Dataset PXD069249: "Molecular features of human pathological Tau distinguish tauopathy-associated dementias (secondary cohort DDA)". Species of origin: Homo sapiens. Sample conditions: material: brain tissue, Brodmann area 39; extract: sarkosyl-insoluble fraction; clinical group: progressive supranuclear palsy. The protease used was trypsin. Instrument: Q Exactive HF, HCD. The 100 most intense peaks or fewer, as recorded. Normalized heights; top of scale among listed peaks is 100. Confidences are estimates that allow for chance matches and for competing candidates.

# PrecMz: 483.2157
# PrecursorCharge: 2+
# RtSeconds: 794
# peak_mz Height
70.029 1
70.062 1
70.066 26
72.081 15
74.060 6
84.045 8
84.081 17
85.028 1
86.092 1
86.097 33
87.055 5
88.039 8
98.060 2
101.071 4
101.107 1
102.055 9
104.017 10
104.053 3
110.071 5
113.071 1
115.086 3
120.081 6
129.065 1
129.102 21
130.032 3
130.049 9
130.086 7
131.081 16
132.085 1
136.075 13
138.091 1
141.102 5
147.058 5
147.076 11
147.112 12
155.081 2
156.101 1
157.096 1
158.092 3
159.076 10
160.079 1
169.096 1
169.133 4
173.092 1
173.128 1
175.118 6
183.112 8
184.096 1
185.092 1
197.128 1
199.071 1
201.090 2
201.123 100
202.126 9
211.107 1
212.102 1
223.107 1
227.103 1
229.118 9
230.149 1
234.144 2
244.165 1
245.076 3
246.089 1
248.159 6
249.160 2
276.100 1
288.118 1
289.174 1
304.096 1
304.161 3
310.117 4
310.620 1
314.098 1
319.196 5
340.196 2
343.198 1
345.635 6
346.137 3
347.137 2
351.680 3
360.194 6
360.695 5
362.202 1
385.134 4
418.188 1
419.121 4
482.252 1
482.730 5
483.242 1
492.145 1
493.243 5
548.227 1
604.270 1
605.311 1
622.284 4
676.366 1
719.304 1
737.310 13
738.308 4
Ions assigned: 147.11 y1+ +K, 248.16 y2+ +T, 319.20 y3+ +A, 493.24 y4+ +C[Propionamide], 622.28 y5+ +E, 737.31 y6+ +D, 229.12 b2+ +DL, 129.10 y1-H2O+, 130.09 y1-NH3+, 230.15 y2-H2O+, 604.27 y5-H2O+, 719.30 y6-H2O+, 211.11 b2-H2O+, 88.04 a1+, 201.12 a2+, 155.08 internal AT-H2O, 173.09 internal AT, 245.08 internal DE, 246.09 internal C[Propionamide]A, 276.10 internal EC[Propionamide]-CO, 304.10 internal EC[Propionamide], 347.14 internal C[Propionamide]AT, 419.12 internal DEC[Propionamide], 74.06 imm(T), 84.05 imm(E-H2O), 84.08 imm(K-NH3), 86.10 imm(L/I), 101.11 imm(K), 102.06 imm(E), 202.13 a2+ 13C, 249.16 y2+ 13C, 738.31 y6+ 13C
Best match: DLDEC[Propionamide]ATK, 0.90
Chemical formula: C38H64N10O17S; Intensity explained: 54%; Protein's organism: Homo sapiens